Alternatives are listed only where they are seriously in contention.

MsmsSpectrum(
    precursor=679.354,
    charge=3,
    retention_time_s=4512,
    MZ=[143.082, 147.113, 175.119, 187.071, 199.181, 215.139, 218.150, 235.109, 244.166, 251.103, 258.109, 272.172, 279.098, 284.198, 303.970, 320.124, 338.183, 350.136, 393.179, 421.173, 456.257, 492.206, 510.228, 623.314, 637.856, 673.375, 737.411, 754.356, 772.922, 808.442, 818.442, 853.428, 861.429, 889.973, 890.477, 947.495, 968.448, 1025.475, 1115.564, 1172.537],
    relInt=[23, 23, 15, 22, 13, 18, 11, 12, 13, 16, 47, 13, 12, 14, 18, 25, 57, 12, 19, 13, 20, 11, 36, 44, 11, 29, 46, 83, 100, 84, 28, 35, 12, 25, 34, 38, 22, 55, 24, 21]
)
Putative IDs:
1. AADYAAQAAQLRSALESTAK (confidence 0.90)
PTMs: none; Precursor neutral mass: 2035.040 Da
Interpreted peaks: b2+ (143.082) | y1+ (147.113) | y2+ (218.150) | b3+ (258.109) | internal ADY (350.136) | a4+ (393.179) | b4+ (421.173) | b5+ (492.206) | y12++ (637.856) | y13++ (673.375) | y14++ (737.411) | y15++ (772.922) | y16++ (808.442) | y17++ (889.973) | y17++ isotope (890.477) | y18++ (947.495)
Likely also present: GEFGDVMLGDYR (2+), giving y1+ (175.119) | b2+ (187.071) | y2+ (338.183) | y4+ (510.228) | y5+ (623.314) | y6+ (754.356) | y7+ (853.428) | y8+ (968.448) | y9+ (1025.475) | y10+ (1172.537)

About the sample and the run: This one is from Bos taurus. Proteolysis: trypsin. The fragmentation method was HCD, and the measurements were made on Q Exactive.